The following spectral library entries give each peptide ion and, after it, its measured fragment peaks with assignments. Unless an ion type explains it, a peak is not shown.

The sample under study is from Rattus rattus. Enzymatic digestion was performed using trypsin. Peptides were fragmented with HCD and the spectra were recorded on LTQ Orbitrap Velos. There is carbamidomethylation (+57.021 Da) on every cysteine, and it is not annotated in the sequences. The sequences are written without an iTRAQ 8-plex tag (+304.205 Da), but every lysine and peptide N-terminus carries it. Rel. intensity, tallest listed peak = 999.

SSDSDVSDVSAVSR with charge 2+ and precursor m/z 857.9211
112.087:89 imm(R-NH3),
158.092:185 y1-NH3+,
175.119:564 y1+,
187.108:175 int. VS,
203.066:95 int. SD,
240.134:190 int. VSA-H2O,
245.125:325 y2-NH3+,
258.144:123 int. VSA,
262.151:168 y2+,
284.124:90 int. SDV-H2O,
302.134:149 int. SDV,
392.242:212 b1+,
432.256:105 y4+,
519.289:168 y5+,
594.302:230 b3+,
600.347:126 y6-H2O+,
618.357:999 y6+,
733.385:91 y7+,
796.360:445 b5+,
820.417:145 y8+,
895.425:96 b6+,
919.484:359 y9+,
1097.488:148 b8+,
1121.546:138 y11+
Certainty: secure, 99%

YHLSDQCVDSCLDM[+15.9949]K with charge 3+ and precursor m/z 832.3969
101.070:87 imm(Q),
110.071:429 imm(H),
133.042:265 imm(C(cam)),
251.150:131 int. HL,
303.169:565 b2++,
305.209:243 cleaved tag,
359.711:141 b3++,
403.226:199 b4++,
440.277:202 a1+,
451.314:250 y1+,
451.733:131 b5-H2O++,
460.740:470 b5++,
468.271:999 b1+,
524.768:234 b6++,
534.350:280 y2-CH4SO+,
577.336:277 a2+,
605.331:623 b2+,
649.377:197 y3-CH4SO+,
690.417:90 a3+,
718.411:193 b3+,
920.472:232 b5+
Certainty: secure, 99%

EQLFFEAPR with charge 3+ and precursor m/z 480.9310
101.071:149 imm(Q),
102.055:70 imm(E),
112.087:47 imm(R-NH3),
158.092:122 y1-NH3+,
175.119:291 y1+,
249.123:117 int. FE-CO,
255.145:666 y2-NH3+,
267.149:210 int. FF-CO,
272.172:187 y2+,
277.118:161 int. FE,
295.144:101 int. FF,
305.209:68 cleaved tag,
326.182:130 y3-NH3+,
343.209:449 y3+,
406.257:76 a1+,
424.187:58 int. FFE,
434.252:999 b1+,
454.241:82 y4-H2O+,
472.251:342 y4+,
534.316:168 a2+,
562.311:873 b2+,
619.320:492 y5+,
647.400:113 a3+,
675.396:166 b3+,
766.388:236 y6+,
822.462:62 b4+
Certainty: secure, 99%

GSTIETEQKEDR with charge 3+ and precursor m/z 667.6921
102.055:156 imm(E),
112.087:114 imm(R-NH3),
158.093:113 y1-NH3+,
175.119:999 y1+,
290.146:346 y2+,
305.209:101 cleaved tag,
362.230:321 b1+,
419.188:110 y3+,
431.250:125 b2-H2O+,
449.263:212 b2+,
532.300:285 b3-H2O+,
550.311:401 b3+,
663.395:187 b4+,
792.437:169 b5+
Certainty: secure, 99%

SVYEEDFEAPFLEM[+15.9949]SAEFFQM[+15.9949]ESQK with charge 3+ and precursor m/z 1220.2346
217.134:748 int. PF-CO,
235.075:198 int. M[+15.9949]S,
243.134:162 int. LE,
245.129:820 int. PF,
259.075:263 int. EM[+15.9949]-H2O,
277.085:278 int. EM[+15.9949],
277.118:213 int. FE,
358.213:371 int. PFL,
392.241:383 b1+,
451.315:999 y1+,
473.300:172 b2-H2O+,
487.255:526 int. PFLE,
491.309:543 b2+,
562.349:185 y2-NH3+,
579.373:210 y2+,
634.289:170 int. PFLEM[+15.9949],
654.373:404 b3+,
666.405:662 y3+,
783.415:501 b4+,
795.448:398 y4+,
878.485:283 y5-CH4SO+,
912.459:326 b5+,
942.482:283 y5+,
1006.547:163 y6-CH4SO+,
1027.486:848 b6+,
1174.556:274 b7+,
1303.594:236 b8+,
1374.629:173 b9+
Certainty: secure, 99%

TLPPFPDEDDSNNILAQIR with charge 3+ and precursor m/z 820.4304
175.119:190 y1+,
185.092:50 int. PD-CO,
213.087:156 int. PD,
271.177:37 y2-NH3+,
288.203:104 y2+,
305.210:35 cleaved tag,
313.187:36 int. LAQ,
342.129:82 int. PDE,
342.181:73 int. PPF,
406.257:300 b1+,
416.262:134 y3+,
457.157:92 int. PDED,
487.298:311 y4+,
491.346:138 a2+,
501.331:261 b2-H2O+,
519.341:999 b2+,
554.260:59 int. PPFPD,
572.183:85 int. PDEDD,
600.382:477 y5+,
616.392:45 b3+,
827.510:123 y7+,
832.520:119 a5+,
860.516:240 b5+,
941.554:73 y8+,
970.972:36 y17++,
1028.586:90 y9+,
1143.609:49 y10+
Certainty: secure, 99%